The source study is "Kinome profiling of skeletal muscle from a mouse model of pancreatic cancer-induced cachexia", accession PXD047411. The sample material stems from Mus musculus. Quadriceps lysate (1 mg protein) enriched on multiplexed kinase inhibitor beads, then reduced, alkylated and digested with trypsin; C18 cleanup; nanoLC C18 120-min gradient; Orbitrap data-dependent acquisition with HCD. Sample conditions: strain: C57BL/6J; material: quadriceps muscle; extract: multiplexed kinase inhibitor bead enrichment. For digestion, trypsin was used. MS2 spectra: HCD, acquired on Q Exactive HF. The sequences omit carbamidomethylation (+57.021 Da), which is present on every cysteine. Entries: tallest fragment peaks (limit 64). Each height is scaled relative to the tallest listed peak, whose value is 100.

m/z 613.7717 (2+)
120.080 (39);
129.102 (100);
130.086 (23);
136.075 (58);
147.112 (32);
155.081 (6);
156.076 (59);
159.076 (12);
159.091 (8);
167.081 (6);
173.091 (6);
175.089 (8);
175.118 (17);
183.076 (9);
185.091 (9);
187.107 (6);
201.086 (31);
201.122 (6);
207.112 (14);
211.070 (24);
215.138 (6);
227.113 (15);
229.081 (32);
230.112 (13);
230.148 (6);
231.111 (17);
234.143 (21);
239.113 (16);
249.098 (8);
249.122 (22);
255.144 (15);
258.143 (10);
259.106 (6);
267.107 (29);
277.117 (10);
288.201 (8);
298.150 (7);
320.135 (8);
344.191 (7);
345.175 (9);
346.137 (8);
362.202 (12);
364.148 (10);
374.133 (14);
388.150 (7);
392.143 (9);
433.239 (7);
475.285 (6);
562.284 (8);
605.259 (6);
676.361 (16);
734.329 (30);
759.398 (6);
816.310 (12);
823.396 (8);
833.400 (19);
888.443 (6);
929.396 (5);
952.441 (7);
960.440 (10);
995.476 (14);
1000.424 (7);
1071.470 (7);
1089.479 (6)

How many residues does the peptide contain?
11 residues in total.

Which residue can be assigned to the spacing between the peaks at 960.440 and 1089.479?
The distance between the peaks is 129.039, which fits the residue mass of glutamate (E), 129.043.

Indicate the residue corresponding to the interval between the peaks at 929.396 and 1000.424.
The interval measures 71.028 and matches alanine (A), residue mass 71.037.

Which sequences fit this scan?
1) HEAFESDLAAH 0.99

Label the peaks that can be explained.
ion	m/z
imm F	120.080
y1	156.076
y2	227.113
a2	239.113
b2-H2O	249.098
b2	267.107
y3	298.150
b3-H2O	320.135
internal FES-H2O	346.137
internal FES	364.148
precursor-NH3++	605.259
b7	816.310
b8	929.396
y9	960.440
b9	1000.424
b10	1071.470
y10	1089.479

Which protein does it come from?
Alpha-actinin-1 (Actn1, Q7TPR4), residues 437 to 447; the same sequence is also encoded elsewhere (other genes: 3).

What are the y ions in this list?
y1, y2, y3, y9 and y10.

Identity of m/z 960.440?
m/z 960.440 is identified as y9, representing the last 9 residues (AFESDLAAH), charge 1+.